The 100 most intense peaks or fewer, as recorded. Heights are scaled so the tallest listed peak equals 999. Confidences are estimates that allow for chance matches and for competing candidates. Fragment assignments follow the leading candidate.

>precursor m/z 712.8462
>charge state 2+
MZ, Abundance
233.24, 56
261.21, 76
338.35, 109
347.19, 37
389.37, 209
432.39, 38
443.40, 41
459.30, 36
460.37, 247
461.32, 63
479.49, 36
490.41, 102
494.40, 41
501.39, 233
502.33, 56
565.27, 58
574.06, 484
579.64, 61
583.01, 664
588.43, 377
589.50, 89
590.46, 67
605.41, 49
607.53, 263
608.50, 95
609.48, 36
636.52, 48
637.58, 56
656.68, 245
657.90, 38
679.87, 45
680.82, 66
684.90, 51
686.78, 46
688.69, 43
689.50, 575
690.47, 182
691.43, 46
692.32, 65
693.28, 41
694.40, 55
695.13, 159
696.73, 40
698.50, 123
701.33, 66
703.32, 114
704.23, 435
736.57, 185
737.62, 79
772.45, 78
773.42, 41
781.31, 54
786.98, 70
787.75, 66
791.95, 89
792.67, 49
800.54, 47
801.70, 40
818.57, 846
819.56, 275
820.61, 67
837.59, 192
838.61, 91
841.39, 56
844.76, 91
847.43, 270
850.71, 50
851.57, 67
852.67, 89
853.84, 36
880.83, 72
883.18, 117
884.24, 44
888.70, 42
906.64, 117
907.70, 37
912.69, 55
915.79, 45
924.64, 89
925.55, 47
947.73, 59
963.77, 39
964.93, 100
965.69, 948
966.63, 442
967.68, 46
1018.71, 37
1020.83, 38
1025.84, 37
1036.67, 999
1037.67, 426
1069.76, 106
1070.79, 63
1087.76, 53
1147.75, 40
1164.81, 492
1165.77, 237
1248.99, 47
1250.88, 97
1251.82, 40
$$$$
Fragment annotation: 338.35 y2 +YR; 501.39 y3 +Y; 588.43 y4 +S; 689.50 y5 +T; 818.57 y6 +E; 965.69 y7 +F; 1036.67 y8 +A; 1164.81 y9 +Q; 583.01 y9^2; 656.68 y10^2 +F; 389.37 b3 +IFQ; 460.37 b4 +A; 607.53 b5 +F; 736.57 b6 +E; 837.59 b7 +T; 924.64 b8 +S; 1087.76 b9 +Y; 1250.88 b10 +Y; 800.54 y6-H2O; 1018.71 y8-H2O; 1147.75 y9-NH3; 574.06 y9-H2O^2; 443.40 b4-NH3; 906.64 b8-H2O; 1069.76 b9-H2O; 432.39 a4; 704.23 precursor-H2O^2; 461.32 b4 13C; 502.33 y3 13C; 608.50 b5 13C; 690.47 y5 13C; 737.62 b6 13C; 838.61 b7 13C; 925.55 b8 13C; 966.63 y7 13C; 1037.67 y8 13C; 1165.77 y9 13C; 1251.82 b10 13C
Plausible peptides:
1) IFQAFETSYYR | very strong
Mods: none
Formula: C68H93N15O19
Monoisotopic mass: 1423.6772 Da
Share of listed intensity explained: 70%
Protein match: ATP synthase delta chain, chloroplastic (SELMODRAFT_166839, D8R024)
Organism: Selaginella moellendorffii
Order taken from the database: none

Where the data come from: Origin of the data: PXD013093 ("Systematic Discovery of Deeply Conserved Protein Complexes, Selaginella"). The sample was taken from Selaginella moellendorffii. Co-fractionation mass spectrometry of a native protein extract from the spike moss Selaginella moellendorffii to discover conserved protein complexes. One extract from green tissue was separated by size exclusion chromatography and by a triple-column ion exchange series, and each fraction was analysed by LC-MS/MS. The sample: run type: fraction series; material: green tissue; extract: native protein extract, size exclusion chromatography; fraction: SEC fraction 06. The proteins underwent trypsin digestion. The instrument in this experiment was Orbitrap Fusion Lumos. Expect fragment mass errors of up to 0.5 m/z.